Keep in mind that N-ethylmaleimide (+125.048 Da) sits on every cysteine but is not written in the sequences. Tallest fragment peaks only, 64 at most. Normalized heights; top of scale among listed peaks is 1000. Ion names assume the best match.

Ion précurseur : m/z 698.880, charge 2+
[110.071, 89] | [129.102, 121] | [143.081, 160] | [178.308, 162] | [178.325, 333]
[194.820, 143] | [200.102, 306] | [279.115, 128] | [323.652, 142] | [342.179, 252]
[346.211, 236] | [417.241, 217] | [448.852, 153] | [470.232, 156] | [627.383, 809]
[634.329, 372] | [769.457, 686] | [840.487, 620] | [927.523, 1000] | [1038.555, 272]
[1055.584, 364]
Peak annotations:
m/z 346.211: y3 +AQK
m/z 417.241: y4 +A
m/z 627.383: y6 +PL
m/z 769.457: y8 +AA
m/z 840.487: y9 +A
m/z 927.523: y10 +S
m/z 1055.584: y11 +Q
m/z 143.081: b2 +AA
m/z 342.179: b4 +AQ
m/z 470.232: b5 +Q
m/z 129.102: y1-H2O
m/z 1038.555: y11-NH3
m/z 200.102: AQ internal
Best candidate: AAAQQSAAAPLAAQK (99%)
Elemental formula: C59H101N19O20
Monoisotopic mass: 1395.7470 Da
Share of listed intensity explained: 77%
Bond coverage: 8 of 14
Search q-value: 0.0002
Precursor neutral mass: 1395.745 Da
Stretches of unproven order: A3-Q4, P10-L11, A13-K15

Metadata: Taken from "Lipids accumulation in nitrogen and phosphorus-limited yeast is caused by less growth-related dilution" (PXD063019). Species listed for the study: Yarrowia lipolytica and Rhodotorula toruloides. Experimental condition: strain: IFO0880; material: cells; method: label-free data-dependent acquisition, Orbitrap Fusion Lumos. Enzyme used for proteolysis: trypsin. The method of fragmentation was HCD.